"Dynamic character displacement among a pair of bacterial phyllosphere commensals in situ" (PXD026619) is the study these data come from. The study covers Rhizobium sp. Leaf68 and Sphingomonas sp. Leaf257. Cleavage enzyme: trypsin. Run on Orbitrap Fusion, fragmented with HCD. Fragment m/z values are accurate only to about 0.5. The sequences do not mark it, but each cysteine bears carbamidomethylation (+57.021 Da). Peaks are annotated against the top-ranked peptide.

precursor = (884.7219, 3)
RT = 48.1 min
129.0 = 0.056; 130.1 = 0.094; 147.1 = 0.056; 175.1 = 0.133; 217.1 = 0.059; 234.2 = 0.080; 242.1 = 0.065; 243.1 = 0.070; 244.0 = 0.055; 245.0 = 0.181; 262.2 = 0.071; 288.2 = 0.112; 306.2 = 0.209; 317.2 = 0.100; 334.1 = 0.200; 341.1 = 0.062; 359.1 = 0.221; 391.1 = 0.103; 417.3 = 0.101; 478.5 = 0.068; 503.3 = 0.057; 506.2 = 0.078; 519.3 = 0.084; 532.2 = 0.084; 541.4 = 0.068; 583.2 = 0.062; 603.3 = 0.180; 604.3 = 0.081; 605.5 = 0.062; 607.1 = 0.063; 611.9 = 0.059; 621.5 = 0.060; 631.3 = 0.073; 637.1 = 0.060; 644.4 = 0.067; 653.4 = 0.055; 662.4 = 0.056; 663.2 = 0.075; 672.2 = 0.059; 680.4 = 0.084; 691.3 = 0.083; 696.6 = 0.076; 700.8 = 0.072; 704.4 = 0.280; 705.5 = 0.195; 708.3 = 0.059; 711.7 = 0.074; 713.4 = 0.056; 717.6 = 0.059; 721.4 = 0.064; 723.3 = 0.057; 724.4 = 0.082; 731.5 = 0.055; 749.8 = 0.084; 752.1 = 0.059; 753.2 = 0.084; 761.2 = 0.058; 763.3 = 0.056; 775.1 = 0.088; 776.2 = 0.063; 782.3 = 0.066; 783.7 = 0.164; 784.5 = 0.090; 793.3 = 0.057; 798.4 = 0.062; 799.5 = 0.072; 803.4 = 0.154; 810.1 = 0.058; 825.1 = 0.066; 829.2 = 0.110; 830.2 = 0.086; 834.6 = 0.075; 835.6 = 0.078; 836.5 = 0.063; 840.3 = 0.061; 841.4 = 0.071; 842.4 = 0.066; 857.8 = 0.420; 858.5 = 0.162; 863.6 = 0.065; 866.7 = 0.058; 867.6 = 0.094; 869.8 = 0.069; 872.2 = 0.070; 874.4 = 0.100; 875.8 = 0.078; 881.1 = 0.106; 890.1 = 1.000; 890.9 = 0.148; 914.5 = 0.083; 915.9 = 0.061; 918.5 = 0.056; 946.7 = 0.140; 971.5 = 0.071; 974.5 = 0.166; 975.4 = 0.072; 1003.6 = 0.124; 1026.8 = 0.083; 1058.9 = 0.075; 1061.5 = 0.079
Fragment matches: 147.1 is y1 +K; 317.2 is y3 +GL; 503.3 is y5 +SV; 604.3 is y6 +T; 783.7 is y14++; 890.1 is y16++ +PD; 946.7 is y17++ +L; 1003.6 is y18++ +N; 334.1 is b2 +M[Oxidation]W; 391.1 is b3 +G; 519.3 is b4 +Q; 874.4 is b7 +QNL; 974.5 is b16++; 130.1 is y1-NH3; 306.2 is a2
Match: M[Oxidation]WGQQNLPDSSNM[Oxidation]CHETTSVGLK
Estimated probability: 98%
Formula: C108H170N32O40S3
Calculated monoisotopic mass: 2651.1414 Da
Mass error: +0.9 ppm
Share of listed intensity explained: 27%
Bond coverage: 12 of 22
Residues the ladder does not order: M1-W2, P8-D9, S10-E16, S19-V20, G21-L22